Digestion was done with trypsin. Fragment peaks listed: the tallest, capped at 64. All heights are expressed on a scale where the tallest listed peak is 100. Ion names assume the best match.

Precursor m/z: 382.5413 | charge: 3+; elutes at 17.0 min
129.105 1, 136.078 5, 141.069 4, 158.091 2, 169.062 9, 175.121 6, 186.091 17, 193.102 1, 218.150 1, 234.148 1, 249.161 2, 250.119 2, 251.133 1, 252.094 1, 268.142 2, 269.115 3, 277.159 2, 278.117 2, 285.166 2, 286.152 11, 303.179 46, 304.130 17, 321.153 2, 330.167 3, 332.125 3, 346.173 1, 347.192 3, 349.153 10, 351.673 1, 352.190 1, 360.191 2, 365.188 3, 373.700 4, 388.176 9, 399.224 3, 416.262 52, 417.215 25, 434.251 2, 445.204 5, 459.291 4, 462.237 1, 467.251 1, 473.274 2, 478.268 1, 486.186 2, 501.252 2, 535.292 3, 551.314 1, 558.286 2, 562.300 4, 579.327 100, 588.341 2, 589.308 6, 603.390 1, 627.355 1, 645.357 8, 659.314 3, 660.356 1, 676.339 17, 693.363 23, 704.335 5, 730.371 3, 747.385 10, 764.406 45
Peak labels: y2+ at 218.150, y4+ at 459.291, y5+ at 588.341, y6+ at 645.357, b3+ at 388.176, b4+ at 501.252, b4++ at 251.133, b5+ at 558.286, y5-NH3++ at 286.152, y6-H2O+ at 627.355
Assignment: RAC[+57.0215]LGEQLAK 90%
Modified residues: carbamidomethylation on C3
Molecular formula: C47H84N16O15S
Calculated monoisotopic mass: 1144.6023 Da
Bonds covered: 5 of 9
Precursor neutral mass: 1144.602 Da